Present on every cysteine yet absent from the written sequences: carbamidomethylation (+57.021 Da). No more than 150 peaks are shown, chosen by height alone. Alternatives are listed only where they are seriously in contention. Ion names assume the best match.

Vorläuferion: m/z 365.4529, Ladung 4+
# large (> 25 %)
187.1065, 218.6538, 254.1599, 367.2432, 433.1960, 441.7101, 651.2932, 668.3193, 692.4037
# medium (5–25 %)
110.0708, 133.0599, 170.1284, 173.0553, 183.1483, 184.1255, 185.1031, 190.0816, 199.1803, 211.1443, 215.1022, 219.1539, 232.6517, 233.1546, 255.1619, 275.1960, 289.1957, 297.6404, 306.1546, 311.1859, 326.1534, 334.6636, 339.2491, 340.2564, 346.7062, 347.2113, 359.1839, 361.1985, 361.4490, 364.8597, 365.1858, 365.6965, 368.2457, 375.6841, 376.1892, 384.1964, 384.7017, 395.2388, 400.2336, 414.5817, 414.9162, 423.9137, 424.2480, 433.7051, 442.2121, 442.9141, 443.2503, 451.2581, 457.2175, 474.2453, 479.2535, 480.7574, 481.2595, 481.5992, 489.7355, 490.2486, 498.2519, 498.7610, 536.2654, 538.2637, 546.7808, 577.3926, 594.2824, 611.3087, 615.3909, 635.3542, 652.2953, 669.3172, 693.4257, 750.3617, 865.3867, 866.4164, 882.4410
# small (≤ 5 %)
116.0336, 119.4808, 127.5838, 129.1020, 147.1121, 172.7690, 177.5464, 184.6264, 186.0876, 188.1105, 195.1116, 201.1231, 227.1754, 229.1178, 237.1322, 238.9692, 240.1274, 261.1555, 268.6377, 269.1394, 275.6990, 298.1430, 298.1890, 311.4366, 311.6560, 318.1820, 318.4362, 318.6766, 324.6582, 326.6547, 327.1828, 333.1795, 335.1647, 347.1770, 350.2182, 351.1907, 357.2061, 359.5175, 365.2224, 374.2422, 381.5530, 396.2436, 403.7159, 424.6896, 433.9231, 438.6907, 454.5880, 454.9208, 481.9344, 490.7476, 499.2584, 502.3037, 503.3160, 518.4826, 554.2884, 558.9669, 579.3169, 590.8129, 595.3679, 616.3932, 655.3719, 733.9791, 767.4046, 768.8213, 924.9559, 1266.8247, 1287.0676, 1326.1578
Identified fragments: 133.06 -> y1, 190.08 -> y2, 474.25 -> y5, 611.31 -> y6, 306.15 -> y6^2+, 668.32 -> y7, 334.66 -> y7^2+, 384.20 -> y8^2+, 441.71 -> y9^2+, 498.25 -> y10^2+, 546.78 -> y11^2+, 454.59 -> y13^3+, 254.16 -> b2, 127.58 -> b2^2+, 367.24 -> b3, 184.13 -> b3^2+, 232.65 -> b4^2+, 577.39 -> b5, 289.20 -> b5^2+, 692.40 -> b6, 346.71 -> b6^2+, 400.23 -> b11^3+, 635.35 -> b12^2+, 423.91 -> b12^3+, 442.91 -> b13^3+, 116.03 -> y1-NH3, 173.06 -> y2-NH3, 457.22 -> y5-NH3, 594.28 -> y6-NH3, 297.64 -> y6-NH3^2+, 651.29 -> y7-NH3, 326.15 -> y7-NH3^2+, 750.36 -> y8-NH3, 375.68 -> y8-NH3^2+, 865.39 -> y9-NH3, 433.20 -> y9-NH3^2+, 489.74 -> y10-NH3^2+, 538.26 -> y11-NH3^2+, 237.13 -> b2-NH3, 350.22 -> b3-NH3, 339.25 -> a3, 361.20 -> parent-NH3^4+, 183.15 -> int. IP-CO, 186.09 -> int. GAG, 187.11 -> int. DV-CO, 201.12 -> int. LD-CO, 211.14 -> int. IP, 215.10 -> int. DV, 229.12 -> int. LD, 110.07 -> imm H, 184.63 -> b3^2+ isotope, 188.11 -> int. DV-CO isotope, 233.15 -> b4^2+ isotope, 255.16 -> b2 isotope, 298.14 -> y6-NH3^2+ isotope, 326.65 -> y7-NH3^2+ isotope, 335.16 -> y7^2+ isotope, 347.21 -> b6^2+ isotope, 361.45 -> parent-NH3^4+ isotope, 368.25 -> b3 isotope, 376.19 -> y8-NH3^2+ isotope, 384.70 -> y8^2+ isotope, 424.25 -> b12^3+ isotope, 442.21 -> y9^2+ isotope, 443.25 -> b13^3+ isotope, 454.92 -> y13^3+ isotope, 652.30 -> y7-NH3 isotope, 669.32 -> y7 isotope
Possible identities:
* PRIPLDVGHRGAGN: secure
Modified residues: none
Elemental formula: C62H103N23O18
Monoisotopic mass: 1457.7851 Da
Precursor error: -1.8 ppm
Explained intensity: 68%
Bond coverage: 12 of 13
Source protein: Glycerophosphocholine phosphodiesterase GPCPD1 (GPCPD1, Q9NPB8)
Position in protein: 315-328
Order not fixed by the main ion series: R10-G11

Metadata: Species: Homo sapiens. Spectra were acquired by HCD fragmentation.